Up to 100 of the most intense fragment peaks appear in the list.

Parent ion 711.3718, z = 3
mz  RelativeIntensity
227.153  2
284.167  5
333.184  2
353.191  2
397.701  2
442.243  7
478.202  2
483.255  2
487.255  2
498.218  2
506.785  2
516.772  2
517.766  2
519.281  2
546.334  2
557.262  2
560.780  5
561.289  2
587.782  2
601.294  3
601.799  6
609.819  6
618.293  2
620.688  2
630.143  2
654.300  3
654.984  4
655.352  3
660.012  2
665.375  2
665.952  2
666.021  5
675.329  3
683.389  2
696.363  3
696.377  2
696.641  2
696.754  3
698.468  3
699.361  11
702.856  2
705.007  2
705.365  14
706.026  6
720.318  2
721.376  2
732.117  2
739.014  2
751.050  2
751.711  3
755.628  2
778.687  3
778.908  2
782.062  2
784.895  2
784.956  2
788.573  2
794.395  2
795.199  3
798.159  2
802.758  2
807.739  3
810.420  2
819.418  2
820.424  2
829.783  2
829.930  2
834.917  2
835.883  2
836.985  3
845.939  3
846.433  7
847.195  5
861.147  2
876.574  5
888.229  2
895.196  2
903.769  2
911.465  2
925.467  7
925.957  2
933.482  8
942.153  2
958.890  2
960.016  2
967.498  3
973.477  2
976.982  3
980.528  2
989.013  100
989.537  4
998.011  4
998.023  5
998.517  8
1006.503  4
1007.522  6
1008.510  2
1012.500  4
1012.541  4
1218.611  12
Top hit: RIPQSTLSEFYPRDSAKH
Conf.: 90%
Modified residues: none
Theoretical neutral mass: 2131.0811 Da
Intensity explained: 37%
Protein: V-type proton ATPase subunit B, brain isoform (Atp6v1b2, P62814)
Protein's organism: Mus musculus
Observed mass: 2131.094 Da
Residues the ladder does not order: R1-T6, L7-E9, P12-R13, S15-A16
Matched peaks: 989.013 b17++, 705.365 precursor-H2O+++, 442.243 y4, 560.780 y9++, 284.167 y2, 1012.541 b9, 655.352 int. PRDSAK, 845.939 b14++, 810.420 y7, 333.184 b6-H2O++, 487.255 y8++, 683.389 b6, 665.375 b6-H2O, 973.477 y8, 557.262 y5

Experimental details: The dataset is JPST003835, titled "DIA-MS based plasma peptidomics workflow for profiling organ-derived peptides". The sample was obtained from Mus musculus. The sample: material: kidney; extract: endogenous peptide extract. Keep in mind that nobody digested this sample with a protease before measuring it. The data come from timsTOF HT.